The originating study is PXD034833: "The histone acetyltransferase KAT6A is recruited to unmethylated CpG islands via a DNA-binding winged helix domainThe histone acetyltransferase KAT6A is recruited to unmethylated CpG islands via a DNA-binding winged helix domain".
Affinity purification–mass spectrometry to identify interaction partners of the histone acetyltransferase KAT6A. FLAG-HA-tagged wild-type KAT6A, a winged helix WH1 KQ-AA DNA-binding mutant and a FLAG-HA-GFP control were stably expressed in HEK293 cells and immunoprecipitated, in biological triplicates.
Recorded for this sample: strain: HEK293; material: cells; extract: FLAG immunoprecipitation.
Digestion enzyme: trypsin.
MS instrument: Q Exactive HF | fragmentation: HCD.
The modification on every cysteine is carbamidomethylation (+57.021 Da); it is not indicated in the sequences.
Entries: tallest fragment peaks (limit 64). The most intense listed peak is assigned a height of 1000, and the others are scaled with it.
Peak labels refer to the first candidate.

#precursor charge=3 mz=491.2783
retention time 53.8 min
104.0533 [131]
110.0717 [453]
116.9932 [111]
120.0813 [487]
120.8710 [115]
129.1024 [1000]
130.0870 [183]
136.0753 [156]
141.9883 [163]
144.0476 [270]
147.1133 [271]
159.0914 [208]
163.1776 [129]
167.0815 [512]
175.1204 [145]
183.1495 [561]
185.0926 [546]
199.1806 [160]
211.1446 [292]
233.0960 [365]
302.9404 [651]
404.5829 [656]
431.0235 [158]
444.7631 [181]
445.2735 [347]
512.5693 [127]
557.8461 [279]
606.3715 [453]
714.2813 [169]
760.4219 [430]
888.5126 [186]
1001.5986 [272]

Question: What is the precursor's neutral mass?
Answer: 1470.813 Da = 3 × (m/z − 1.00728).

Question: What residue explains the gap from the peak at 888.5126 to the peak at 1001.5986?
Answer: Spacing 113.0860 -> leucine or isoleucine (L/I), residue mass 113.0841.

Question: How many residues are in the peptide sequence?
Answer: 14 residues long.

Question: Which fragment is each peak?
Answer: 147.1133 [y1]; 445.2735 [y5]; 760.4219 [y8]; 888.5126 [y9]; 444.7631 [y9^2]; 1001.5986 [y10]; 557.8461 [y11^2]; 606.3715 [y12^2]; 404.5829 [y12^3]; 129.1024 [y1-H2O]; 130.0870 [y1-NH3]; 233.0960 [a2]; 104.0533 [imm. M]

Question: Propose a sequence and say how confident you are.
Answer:
  EMPLLKSEVAAGVK	near certain